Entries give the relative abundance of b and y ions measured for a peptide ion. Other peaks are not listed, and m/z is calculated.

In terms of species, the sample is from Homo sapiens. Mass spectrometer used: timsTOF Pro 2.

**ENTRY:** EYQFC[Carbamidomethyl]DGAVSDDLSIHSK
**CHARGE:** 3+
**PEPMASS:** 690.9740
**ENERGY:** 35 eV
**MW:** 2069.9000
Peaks
234.145/690 [y2] 371.204/900 [y3] 421.172/282 [b3] 484.288/860 [y4] 501.249/887 [y9²⁺] 568.240/784 [b4]
571.320/824 [y5] 586.301/569 [y11²⁺] 672.326/766 [y13²⁺] 684.404/533 [y6] 752.341/775 [y14²⁺] 799.431/452 [y7]
825.875/999 [y15²⁺] 889.904/614 [y16²⁺] 900.319/560 [b7] 914.458/824 [y8] 971.356/408 [b8] 1001.490/605 [y9]
1100.558/645 [y10] 1228.617/193 [y12]

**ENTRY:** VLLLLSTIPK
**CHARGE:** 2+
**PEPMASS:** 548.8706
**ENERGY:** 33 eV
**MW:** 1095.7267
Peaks
213.160/415 [b2] 326.244/676 [b3] 545.329/999 [y5] 658.413/434 [y6] 771.497/534 [y7] 884.582/542 [y8]

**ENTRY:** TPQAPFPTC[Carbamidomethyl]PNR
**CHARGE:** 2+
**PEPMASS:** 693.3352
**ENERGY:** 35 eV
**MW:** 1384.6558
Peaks
327.166/360 [b3] 398.203/999 [b4] 495.256/378 [b5] 546.245/257 [y4] 642.325/419 [b6] 647.293/195 [y5]
739.377/303 [b7] 744.346/185 [y6] 840.425/208 [b8] 891.414/221 [y7] 988.467/642 [y8] 1000.456/262 [b9]
1059.504/293 [y9] 1187.563/223 [y10]